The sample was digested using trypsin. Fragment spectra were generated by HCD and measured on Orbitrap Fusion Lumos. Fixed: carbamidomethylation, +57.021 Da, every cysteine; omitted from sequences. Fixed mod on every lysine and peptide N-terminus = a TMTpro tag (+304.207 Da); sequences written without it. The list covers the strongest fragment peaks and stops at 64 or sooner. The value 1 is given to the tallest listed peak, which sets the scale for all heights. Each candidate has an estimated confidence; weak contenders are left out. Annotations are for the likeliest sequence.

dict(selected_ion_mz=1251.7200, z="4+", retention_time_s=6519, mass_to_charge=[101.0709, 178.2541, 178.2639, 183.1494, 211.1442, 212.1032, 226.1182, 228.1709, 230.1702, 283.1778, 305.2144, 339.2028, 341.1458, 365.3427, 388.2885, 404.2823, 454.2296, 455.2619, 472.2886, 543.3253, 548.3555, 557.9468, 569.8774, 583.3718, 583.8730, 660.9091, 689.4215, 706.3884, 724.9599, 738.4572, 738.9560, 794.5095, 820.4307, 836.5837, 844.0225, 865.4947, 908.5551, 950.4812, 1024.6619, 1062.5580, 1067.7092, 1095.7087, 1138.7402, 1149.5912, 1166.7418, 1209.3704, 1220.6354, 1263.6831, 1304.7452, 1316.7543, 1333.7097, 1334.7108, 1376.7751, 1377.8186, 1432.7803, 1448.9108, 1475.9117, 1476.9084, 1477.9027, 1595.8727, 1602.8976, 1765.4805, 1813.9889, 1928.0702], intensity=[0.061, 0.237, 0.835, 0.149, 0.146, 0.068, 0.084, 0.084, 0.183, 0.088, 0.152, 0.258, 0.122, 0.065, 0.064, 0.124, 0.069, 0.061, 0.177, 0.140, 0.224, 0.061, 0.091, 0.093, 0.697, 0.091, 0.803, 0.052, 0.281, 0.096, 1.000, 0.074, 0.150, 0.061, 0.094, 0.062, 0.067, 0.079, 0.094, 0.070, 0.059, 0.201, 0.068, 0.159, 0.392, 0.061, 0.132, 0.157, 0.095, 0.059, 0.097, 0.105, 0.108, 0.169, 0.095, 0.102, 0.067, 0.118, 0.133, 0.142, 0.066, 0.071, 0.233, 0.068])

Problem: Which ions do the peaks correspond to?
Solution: immonium Q at 101.0709, int PL-CO at 183.1494, int PL at 211.1442, int PN at 212.1032, int QP at 226.1182, cleaved tag at 305.2144, int PLQ at 339.2028, int PQD at 341.1458, b1 at 404.2823, int PQDL at 454.2296, y4-NH3 at 455.2619, y4 at 472.2886, y5 at 543.3253, b5^2+ at 548.3555, b6^2+ at 583.8730, b8^2+ at 660.9091, b9^2+ at 689.4215, y6 at 706.3884, b10^2+ at 738.9560, int FTKL at 794.5095, y7 at 820.4307, b2 at 836.5837, b12^2+ at 844.0225, b4 at 1024.6619, y9 at 1062.5580, a5 at 1067.7092, b5 at 1095.7087, a6 at 1138.7402, y10 at 1149.5912, b6 at 1166.7418, y11 at 1220.6354, y12 at 1333.7097, y12 iso1 at 1334.7108, y13 at 1432.7803, a10 at 1448.9108, b10 at 1476.9084, b10 iso1 at 1477.9027, y15 at 1602.8976, y17 at 1813.9889

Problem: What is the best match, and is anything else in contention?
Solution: VKTSAAPGGVPLQPQDLEFTKLPNGLVIASLENYAPLSR
Chance of being right: 99%

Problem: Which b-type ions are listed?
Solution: b1, b2, b4, b5, b6, b8, b9, b10 and b12.

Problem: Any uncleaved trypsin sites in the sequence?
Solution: Count: 2. Location: after K2 and K21.

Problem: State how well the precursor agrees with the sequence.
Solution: Taking 1251.7152 as the calculated m/z, the error equals +3.8 ppm.